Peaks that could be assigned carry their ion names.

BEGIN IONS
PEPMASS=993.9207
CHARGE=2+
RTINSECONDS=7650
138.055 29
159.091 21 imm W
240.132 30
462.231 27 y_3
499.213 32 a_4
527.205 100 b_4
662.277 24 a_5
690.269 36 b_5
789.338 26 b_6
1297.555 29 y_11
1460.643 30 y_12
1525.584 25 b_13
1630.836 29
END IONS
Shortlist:
  C[+39.9949]VFHYVENGDSAYWEK	35%
Neutral mass: 1985.827 Da

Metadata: The peptides result from digestion with trypsin. Analysis was carried out on Q Exactive Plus.